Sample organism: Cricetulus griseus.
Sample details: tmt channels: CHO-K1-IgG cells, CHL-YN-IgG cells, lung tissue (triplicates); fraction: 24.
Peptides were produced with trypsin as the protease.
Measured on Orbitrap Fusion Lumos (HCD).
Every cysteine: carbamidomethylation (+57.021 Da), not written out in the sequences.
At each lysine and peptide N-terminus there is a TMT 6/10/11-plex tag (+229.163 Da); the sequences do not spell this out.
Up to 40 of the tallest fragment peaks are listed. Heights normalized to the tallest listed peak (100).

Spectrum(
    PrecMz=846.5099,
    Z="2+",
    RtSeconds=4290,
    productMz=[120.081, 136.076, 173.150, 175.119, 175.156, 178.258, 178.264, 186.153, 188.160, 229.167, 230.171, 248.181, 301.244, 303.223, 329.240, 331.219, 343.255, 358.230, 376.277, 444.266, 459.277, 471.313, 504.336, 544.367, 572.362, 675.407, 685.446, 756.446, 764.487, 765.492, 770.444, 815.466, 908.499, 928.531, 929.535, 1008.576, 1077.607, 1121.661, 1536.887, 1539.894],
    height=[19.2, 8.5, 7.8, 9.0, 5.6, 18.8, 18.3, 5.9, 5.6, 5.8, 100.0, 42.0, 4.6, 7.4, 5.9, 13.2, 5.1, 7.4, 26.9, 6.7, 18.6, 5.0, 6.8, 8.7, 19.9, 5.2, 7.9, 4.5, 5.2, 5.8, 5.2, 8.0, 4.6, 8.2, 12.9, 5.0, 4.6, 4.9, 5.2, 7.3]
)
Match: TQIIQDFLQK [confident, 99%]
Chemical formula: C72[13C]8H132N16[15N]2O21
Theoretical neutral mass: 1691.0024 Da
Matched intensity: 51%
Bond coverage: 7 of 9
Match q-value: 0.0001
Protein match: DNA ligase (Lig3, G3GTU1)
Position in protein: 285-294
Species: Cricetulus griseus
Order taken from the database: Q5-D6, F7-L8
Annotated peaks:
immonium F 120.081
intact tag 230.171
a1 303.223
b1 331.219
y1 376.277
b2 459.277
y2 504.336
a3 544.367
b3 572.362
b4 685.446
y4 764.487
b6 928.531